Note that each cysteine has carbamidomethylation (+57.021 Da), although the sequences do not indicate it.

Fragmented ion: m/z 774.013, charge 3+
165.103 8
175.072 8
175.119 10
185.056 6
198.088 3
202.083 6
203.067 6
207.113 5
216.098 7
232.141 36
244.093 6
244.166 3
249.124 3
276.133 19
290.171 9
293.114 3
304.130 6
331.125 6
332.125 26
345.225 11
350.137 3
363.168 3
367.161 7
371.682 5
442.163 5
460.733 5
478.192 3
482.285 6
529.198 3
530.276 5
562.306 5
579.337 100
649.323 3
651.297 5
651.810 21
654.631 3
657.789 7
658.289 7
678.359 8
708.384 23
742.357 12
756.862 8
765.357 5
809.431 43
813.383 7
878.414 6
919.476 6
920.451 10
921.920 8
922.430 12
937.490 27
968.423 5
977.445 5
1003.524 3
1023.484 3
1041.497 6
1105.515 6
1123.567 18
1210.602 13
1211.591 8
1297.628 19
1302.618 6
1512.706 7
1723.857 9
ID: DSFQSNESQSSWQTEPHIGR
P(correct): 99%
Other possibilities: none close
Modifications: none
Explained intensity: 72%
Bond coverage: 16 of 19
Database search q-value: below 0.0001
Observed mass: 2319.017 Da
Residues the ladder does not order: D1-S2, N6-E7, S8-Q9
Matched peaks:
165.103 8 unassigned
175.072 8 a2+
175.119 10 y1+
185.056 6 b2-H2O+
198.088 3 internal QS-H2O
202.083 6 internal SN
203.067 6 b2+
207.113 5 unassigned
216.098 7 internal QS
232.141 36 y2+
244.093 6 internal NE
244.166 3 unassigned
249.124 3 unassigned
276.133 19 internal FQ
290.171 9 y5++
293.114 3 unassigned
304.130 6 unassigned
331.125 6 internal SNE
332.125 26 b3-H2O+
345.225 11 y3+
350.137 3 b3+
363.168 3 internal SFQ
367.161 7 unassigned
371.682 5 unassigned
442.163 5 unassigned
460.733 5 y8-NH3++
478.192 3 b4+
482.285 6 y4+
529.198 3 unassigned
530.276 5 unassigned
562.306 5 y5-NH3+
579.337 100 y5+
649.323 3 y11++
651.297 5 unassigned
651.810 21 unassigned
654.631 3 unassigned
657.789 7 unassigned
658.289 7 unassigned
678.359 8 unassigned
708.384 23 y6+
742.357 12 unassigned
756.862 8 y13++
765.357 5 unassigned
809.431 43 y7+
813.383 7 unassigned
878.414 6 y15++
919.476 6 y8-H2O+
920.451 10 y8-NH3+
921.920 8 y16++
922.430 12 unassigned
937.490 27 y8+
968.423 5 unassigned
977.445 5 y17-NH3++
1003.524 3 unassigned
1023.484 3 unassigned
1041.497 6 unassigned
1105.515 6 unassigned
1123.567 18 y9+
1210.602 13 y10+
1211.591 8 unassigned
1297.628 19 y11+
1302.618 6 unassigned
1512.706 7 y13+
1723.857 9 unassigned

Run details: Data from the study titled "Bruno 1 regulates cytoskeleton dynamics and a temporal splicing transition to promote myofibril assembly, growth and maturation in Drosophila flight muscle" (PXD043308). The sample analysed here came from Drosophila melanogaster. Sample details: material: flight muscle. Cleavage enzyme: trypsin. Tandem mass spectra were obtained on Q Exactive HF by means of HCD fragmentation.